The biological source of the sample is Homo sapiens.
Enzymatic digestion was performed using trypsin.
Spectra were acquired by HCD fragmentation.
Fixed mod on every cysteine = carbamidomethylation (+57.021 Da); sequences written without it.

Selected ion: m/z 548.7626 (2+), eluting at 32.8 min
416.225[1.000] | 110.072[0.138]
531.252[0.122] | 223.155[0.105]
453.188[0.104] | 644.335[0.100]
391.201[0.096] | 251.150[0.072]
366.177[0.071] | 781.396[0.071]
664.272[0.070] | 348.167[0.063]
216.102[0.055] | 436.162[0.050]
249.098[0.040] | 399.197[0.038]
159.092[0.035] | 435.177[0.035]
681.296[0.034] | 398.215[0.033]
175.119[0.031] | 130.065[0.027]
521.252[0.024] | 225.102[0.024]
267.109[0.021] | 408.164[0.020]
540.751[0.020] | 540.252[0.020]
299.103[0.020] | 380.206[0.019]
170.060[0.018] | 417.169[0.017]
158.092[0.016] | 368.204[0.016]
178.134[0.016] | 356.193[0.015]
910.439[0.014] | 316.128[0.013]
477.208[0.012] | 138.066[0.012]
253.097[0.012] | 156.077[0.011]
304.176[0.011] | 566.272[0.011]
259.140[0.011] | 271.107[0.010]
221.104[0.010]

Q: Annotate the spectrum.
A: 175.119 (y1), 416.225 (y4), 531.252 (y5), 644.335 (y6), 781.396 (y7), 391.201 (y7²⁺), 910.439 (y8), 316.128 (b2), 453.188 (b3), 566.272 (b4), 681.296 (b5), 158.092 (y1-NH3), 398.215 (y4-H2O), 399.197 (y4-NH3), 435.177 (b3-H2O), 540.252 (parent-NH3²⁺), 223.155 (int. HI-CO), 249.098 (int. EH-H2O), 251.150 (int. HI), 267.109 (int. EH), 366.177 (int. HID), 110.072 (immonium H), 159.092 (immonium W), 540.751 (parent-NH3²⁺ isotope)

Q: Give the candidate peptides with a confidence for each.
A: WEHIDPSGR
Certainty: 0.99